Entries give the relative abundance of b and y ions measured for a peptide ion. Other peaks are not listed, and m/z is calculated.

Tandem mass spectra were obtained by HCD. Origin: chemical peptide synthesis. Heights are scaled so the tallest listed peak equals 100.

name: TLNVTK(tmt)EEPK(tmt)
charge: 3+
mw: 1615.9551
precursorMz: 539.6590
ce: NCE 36
peak_mz: [215.139, 237.168, 329.182, 376.276, 428.250, 473.328, 544.839, 595.363, 602.371, 644.897, 701.919, 731.414]
h: [23, 4, 20, 31, 2, 100, 19, 60, 10, 22, 75, 22]
annotation: ["b2", "y2++", "b3", "y1", "b4", "y2", "y5++", "y6++", "y3", "y7++", "y8++", "y4"]

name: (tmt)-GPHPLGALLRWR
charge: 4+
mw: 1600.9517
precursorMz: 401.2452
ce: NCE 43
peak_mz: [175.119, 261.155, 287.192, 361.198, 372.237, 384.244, 394.734, 407.756, 436.267, 492.809, 521.303, 541.335, 871.526]
h: [18, 3, 100, 10, 1, 14, 1, 1, 8, 8, 13, 2, 2]
annotation: ["y1", "b3++", "b1", "y2", "y5++", "b2", "b6++", "y6++", "y7++", "y8++", "b3", "y9++", "y7"]

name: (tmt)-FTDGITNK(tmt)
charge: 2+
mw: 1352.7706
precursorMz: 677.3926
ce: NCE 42
peak_mz: [376.276, 377.239, 478.286, 490.319, 591.366, 593.313, 650.335, 704.450, 761.472, 763.419, 864.466, 876.499, 977.547, 978.509]
h: [57, 51, 19, 33, 52, 100, 52, 7, 44, 27, 9, 11, 14, 16]
annotation: ["y1", "b1", "b2", "y2", "y3", "b3", "b4", "y4", "y5", "b5", "b6", "y6", "y7", "b7"]

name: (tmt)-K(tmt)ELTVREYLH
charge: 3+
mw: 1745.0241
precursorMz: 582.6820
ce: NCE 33
peak_mz: [156.077, 269.161, 294.218, 358.739, 415.281, 465.805, 515.339, 587.428, 593.390, 657.911, 716.471, 739.443, 795.985, 816.436, 917.484, 1030.568, 1159.611]
h: [100, 6, 5, 15, 6, 6, 4, 2, 3, 7, 1, 16, 32, 1, 2, 3, 2]
annotation: ["y1", "y2", "b1++", "b2++", "b3++", "b4++", "b5++", "b1", "b6++", "b7++", "b2", "b8++", "b9++", "y6", "y7", "y8", "y9"]

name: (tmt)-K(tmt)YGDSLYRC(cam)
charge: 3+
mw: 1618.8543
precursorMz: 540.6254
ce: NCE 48
peak_mz: [179.048, 294.218, 335.150, 375.749, 404.260, 461.774, 498.213, 505.290, 561.832, 587.428, 611.297, 643.363, 698.329, 813.356, 870.377, 922.540, 1009.572, 1033.441]
h: [22, 9, 6, 3, 5, 100, 5, 35, 6, 2, 5, 2, 32, 3, 4, 5, 1, 5]
annotation: ["y1", "b1++", "y2", "b2++", "b3++", "b4++", "y3", "b5++", "b6++", "b1", "y4", "b7++", "y5", "y6", "y7", "b4", "b5", "y8"]

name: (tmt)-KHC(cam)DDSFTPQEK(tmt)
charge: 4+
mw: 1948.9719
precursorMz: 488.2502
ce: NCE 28
peak_mz: [317.192, 328.181, 365.718, 376.276, 385.694, 407.524, 416.242, 439.875, 443.208, 486.724, 495.324, 505.318, 560.258, 610.782, 633.377, 655.355, 659.308, 730.430]
h: [3, 7, 100, 50, 6, 3, 2, 3, 20, 61, 13, 94, 48, 69, 28, 2, 3, 20]
annotation: ["y3++", "b3++", "y4++", "y1", "b4++", "b8+++", "y5++", "b9+++", "b5++", "b6++", "b2", "y2", "b7++", "b8++", "y3", "b3", "b9++", "y4"]

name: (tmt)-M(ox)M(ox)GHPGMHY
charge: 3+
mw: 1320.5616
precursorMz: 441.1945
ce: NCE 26
peak_mz: [182.081, 302.631, 319.140, 359.664, 436.701, 502.222, 507.202, 570.751, 581.262, 604.255, 718.321, 1003.436]
h: [40, 42, 20, 28, 20, 38, 10, 30, 13, 100, 23, 6]
annotation: ["y1", "y5++", "y2", "b4++", "b6++", "b7++", "y4", "b8++", "b3", "y5", "b4", "b7"]